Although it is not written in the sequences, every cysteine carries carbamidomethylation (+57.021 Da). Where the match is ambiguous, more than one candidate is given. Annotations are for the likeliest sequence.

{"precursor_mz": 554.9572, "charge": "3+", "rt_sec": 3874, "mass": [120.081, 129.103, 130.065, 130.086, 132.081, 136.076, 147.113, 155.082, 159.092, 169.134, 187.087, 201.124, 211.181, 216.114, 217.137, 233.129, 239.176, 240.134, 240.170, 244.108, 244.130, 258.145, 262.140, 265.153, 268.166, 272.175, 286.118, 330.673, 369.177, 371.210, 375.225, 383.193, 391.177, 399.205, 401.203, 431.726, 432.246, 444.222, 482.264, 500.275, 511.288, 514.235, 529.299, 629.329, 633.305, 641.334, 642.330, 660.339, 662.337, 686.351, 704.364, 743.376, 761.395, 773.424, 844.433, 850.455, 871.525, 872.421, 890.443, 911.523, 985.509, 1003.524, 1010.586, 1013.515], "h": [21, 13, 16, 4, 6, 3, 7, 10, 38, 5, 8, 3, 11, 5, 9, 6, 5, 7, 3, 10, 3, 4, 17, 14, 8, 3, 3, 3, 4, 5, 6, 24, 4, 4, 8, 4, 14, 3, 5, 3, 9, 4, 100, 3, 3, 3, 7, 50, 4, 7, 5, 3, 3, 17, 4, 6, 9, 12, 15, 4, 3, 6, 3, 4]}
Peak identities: 147.113 (y1) | 262.140 (y2) | 375.225 (y3) | 432.246 (y4) | 529.299 (y5) | 265.153 (y5²⁺) | 660.339 (y6) | 330.673 (y6²⁺) | 773.424 (y7) | 258.145 (b2) | 500.275 (b4) | 704.364 (b6) | 890.443 (b7) | 1003.524 (b8) | 129.103 (y1-H2O) | 130.086 (y1-NH3) | 244.130 (y2-H2O) | 511.288 (y5-H2O) | 642.330 (y6-H2O) | 240.134 (b2-H2O) | 369.177 (b3-H2O) | 482.264 (b4-H2O) | 629.329 (b5-H2O) | 686.351 (b6-H2O) | 985.509 (b8-H2O) | 155.082 (PG internal) | 216.114 (GW-CO internal) | 244.108 (GW internal) | 268.166 (PGI internal) | 286.118 (MPG internal) | 383.193 (PGID internal) | 391.177 (FGW internal) | 399.205 (IMPG internal) | 120.081 (imm. F) | 159.092 (imm. W)
Possible sequences:
* EKELFGWIMPGIDK, 0.99
Calculated mass: 1661.8487 Da
Error: +0.6 ppm
Intensity explained: 74%
Cleavages seen: 10 of 13
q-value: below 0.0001
Organism: Photorhabdus laumondii
Measured neutral mass: 1661.850 Da
Residues whose order the peaks leave open: E1-K2, E3-L4, F5-G6

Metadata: Organism of origin: Photorhabdus laumondii. Peptides were produced with trypsin as the protease. Spectrometer: Q Exactive.